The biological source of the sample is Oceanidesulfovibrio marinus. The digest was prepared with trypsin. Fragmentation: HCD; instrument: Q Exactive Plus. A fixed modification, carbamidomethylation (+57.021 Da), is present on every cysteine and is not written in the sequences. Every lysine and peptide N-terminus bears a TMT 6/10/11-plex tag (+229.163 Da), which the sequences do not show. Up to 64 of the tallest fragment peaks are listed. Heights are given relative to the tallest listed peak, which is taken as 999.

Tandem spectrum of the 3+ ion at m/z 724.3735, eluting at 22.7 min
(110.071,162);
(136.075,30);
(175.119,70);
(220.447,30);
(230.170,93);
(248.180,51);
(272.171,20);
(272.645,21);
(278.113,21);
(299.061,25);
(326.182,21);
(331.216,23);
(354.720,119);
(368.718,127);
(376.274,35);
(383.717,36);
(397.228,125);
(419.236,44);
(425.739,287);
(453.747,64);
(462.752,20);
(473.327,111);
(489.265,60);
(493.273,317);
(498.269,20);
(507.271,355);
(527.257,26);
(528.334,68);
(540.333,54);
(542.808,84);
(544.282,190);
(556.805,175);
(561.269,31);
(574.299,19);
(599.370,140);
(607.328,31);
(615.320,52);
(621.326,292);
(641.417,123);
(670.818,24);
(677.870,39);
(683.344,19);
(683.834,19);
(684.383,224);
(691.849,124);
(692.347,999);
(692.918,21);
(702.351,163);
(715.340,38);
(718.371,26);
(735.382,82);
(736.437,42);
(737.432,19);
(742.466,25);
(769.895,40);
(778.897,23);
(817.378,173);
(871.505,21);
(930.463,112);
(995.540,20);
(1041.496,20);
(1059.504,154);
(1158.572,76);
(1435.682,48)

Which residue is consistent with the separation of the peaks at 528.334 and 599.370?
The spacing of 71.036 matches alanine (A), whose residue mass is 71.037.

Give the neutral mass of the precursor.
In daltons, 2170.099, from (m/z − 1.00728) × 3.

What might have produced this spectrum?
VAQAHGGYVEIDSAPGAGSR (prob. 99%)

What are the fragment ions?
y1 +R 175.12, y6 544.28, y6++ 272.65, y7 +A 615.32, y8 +S 702.35, y9 +D 817.38, y10 +I 930.46, y11 +E 1059.50, y12 +V 1158.57, y15 +GGY 1435.68, b3 +VAQ 528.33, b4 +A 599.37, b5++ +H 368.72, b6++ +G 397.23, b7++ +G 425.74, b8++ +Y 507.27, b9++ +V 556.81, b10++ +E 621.33, b11++ +I 677.87, b12++ +D 735.38, b13++ +S 778.90, y6-NH3 527.26, y11-H2O 1041.50, b8-H2O++ 498.27, b13-H2O++ 769.90, prec-H2O+++ 718.37, internal GGY 278.11, H immonium 110.07, Y immonium 136.08, tag ion 230.17

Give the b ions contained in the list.
b3, b4, b5, b6, b7, b8, b9, b10, b11, b12 and b13.

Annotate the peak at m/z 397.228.
m/z 397.228, ion b6++, the first 6 residues (VAQAHG), charge 2+.